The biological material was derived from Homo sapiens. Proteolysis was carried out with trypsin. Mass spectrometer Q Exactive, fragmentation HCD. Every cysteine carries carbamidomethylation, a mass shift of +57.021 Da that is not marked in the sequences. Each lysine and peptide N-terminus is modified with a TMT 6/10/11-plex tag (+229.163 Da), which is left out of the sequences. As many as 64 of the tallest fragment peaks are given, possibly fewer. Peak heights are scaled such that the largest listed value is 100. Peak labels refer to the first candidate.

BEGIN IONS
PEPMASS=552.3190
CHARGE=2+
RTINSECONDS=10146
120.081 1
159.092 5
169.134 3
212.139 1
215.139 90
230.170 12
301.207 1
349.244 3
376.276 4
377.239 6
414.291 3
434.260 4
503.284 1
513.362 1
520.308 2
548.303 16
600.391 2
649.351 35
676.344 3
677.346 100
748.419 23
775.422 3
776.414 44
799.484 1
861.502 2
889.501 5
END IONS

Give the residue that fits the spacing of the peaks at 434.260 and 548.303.
The observed gap, 114.043, agrees with the residue mass of asparagine (N), 114.043.

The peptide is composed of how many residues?
8 amino acid residues.

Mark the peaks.
677.346 = b(4), 215.139 = y(2), 776.414 = b(5), 649.351 = a(4), 748.419 = a(5), 548.303 = b(3), 230.170 = tag ion, 377.239 = b(1), 889.501 = b(6), 434.260 = b(2), 349.244 = a(1), 520.308 = a(3), 861.502 = a(6), 120.081 = imm(F)

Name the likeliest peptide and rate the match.
FGNEVIPV
Probability correct: 0.99

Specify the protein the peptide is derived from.
Acetyl-CoA acetyltransferase, mitochondrial (ACAT1, P24752), residues 231 to 238.

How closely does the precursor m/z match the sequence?
theoretical_mz=552.3186; error=+0.8 ppm.

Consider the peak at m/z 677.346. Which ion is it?
Peak at m/z 677.346, assigned b(4): the first 4 residues (FGNE), charge 1+.